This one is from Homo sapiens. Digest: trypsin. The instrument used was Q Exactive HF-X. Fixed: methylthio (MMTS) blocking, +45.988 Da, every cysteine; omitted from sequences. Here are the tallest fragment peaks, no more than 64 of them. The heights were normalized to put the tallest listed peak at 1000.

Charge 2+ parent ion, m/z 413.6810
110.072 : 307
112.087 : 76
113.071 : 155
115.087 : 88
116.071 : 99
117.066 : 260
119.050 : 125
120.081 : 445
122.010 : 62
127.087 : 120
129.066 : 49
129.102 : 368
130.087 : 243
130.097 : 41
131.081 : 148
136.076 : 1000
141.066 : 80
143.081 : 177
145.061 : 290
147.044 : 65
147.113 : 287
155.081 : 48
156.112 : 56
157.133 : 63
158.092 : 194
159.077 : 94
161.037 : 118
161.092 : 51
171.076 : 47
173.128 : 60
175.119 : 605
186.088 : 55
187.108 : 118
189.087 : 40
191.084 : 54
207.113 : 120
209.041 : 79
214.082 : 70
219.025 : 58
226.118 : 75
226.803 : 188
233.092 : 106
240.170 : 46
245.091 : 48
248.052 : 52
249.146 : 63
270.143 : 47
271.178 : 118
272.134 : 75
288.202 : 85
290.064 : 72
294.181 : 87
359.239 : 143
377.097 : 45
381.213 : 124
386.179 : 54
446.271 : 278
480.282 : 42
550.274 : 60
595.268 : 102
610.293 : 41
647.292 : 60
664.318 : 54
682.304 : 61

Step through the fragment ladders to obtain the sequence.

At charge 2+, a precursor m/z of 413.6810 gives a neutral mass of 825.347 Da.

The y ions, taken from the C-terminus, build up from water plus a proton (19.018):
y1 175.119: +156.101 = R
y2 288.202: +113.083 = L/I
y3 359.239: +71.037 = A
y4 446.271: +87.032 = S
y5 595.268: +148.997 = C(+45.99)
y6 682.304: +87.036 = S
From the end of the y ladder to the whole peptide (MH+): 144.05 = a gap (could be G + S, in either order)

The steps fix [144.05 Da]SCSALR, where a mass stands for residues that they leave open. Any L could be I.

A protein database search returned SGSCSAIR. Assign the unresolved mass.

SG accounts for the 144.05 gap (calc. 144.053).
The peptide's calculated mass is 825.347 Da.

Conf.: very high
Fragment annotation: 175.119: y1, 145.061: b2, 446.271: y4, 117.066: a2, 158.092: y1-NH3, 359.239: y3, 271.178: y2-NH3, 595.268: y5, 288.202: y2, 112.087: imm R-NH3, 214.082: b3-H2O, 682.304: y6